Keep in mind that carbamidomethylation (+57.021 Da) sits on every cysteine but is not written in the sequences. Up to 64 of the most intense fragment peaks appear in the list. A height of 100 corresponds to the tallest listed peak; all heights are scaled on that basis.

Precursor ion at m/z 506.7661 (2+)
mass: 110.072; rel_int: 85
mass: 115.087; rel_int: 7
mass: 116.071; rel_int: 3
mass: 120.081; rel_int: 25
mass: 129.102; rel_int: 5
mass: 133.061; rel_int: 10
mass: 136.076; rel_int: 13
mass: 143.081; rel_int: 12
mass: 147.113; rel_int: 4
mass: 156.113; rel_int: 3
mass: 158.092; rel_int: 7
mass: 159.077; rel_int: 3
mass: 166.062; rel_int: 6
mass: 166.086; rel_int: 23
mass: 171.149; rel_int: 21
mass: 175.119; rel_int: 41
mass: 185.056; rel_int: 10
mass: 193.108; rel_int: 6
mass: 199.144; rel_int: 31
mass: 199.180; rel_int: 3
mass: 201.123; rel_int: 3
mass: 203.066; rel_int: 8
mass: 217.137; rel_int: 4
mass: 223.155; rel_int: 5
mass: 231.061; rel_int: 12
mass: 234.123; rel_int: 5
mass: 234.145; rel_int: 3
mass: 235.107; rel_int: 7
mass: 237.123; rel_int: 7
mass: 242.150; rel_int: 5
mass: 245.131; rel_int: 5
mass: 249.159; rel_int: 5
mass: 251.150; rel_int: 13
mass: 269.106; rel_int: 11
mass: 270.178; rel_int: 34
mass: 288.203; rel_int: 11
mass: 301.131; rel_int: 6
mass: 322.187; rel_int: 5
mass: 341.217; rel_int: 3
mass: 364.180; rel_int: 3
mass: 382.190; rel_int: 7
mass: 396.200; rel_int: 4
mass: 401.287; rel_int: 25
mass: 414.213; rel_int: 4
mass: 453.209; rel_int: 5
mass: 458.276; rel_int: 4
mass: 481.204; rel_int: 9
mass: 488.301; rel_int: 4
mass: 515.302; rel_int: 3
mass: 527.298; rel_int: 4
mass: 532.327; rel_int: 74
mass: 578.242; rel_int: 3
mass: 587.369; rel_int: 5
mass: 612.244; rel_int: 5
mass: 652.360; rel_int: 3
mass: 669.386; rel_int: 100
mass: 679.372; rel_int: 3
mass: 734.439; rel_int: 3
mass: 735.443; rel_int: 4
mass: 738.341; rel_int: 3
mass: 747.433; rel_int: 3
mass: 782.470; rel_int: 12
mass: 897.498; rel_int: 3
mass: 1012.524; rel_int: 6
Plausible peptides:
- DDLHMIIR (0.50)
- DDIHMIIR (0.50)
Leucine and isoleucine cannot be told apart here.
Neutral mass: 1011.518 Da
Assignments for the leading candidate: 110.072 Imm-H, 158.092 y1-NH3, 175.119 y1, 203.066 a2, 217.137 int(MI-CO), 223.155 int(LH-CO), 231.061 b2, 245.131 int(MI), 251.150 int(LH), 269.106 int(HM), 288.203 y2, 382.190 int(LHM), 401.287 y3, 453.209 a4, 481.204 b4, 515.302 y4-NH3, 532.327 y4, 612.244 b5, 652.360 y5-NH3, 669.386 y5, 782.470 y6, 897.498 y7, 1012.524 prec

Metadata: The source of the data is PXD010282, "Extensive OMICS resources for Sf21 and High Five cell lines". The study covers Spodoptera frugiperda and Trichoplusia ni. Digestion was done with trypsin. Fragment m/z values are singly charged equivalents where a charge could be assigned, and as recorded otherwise.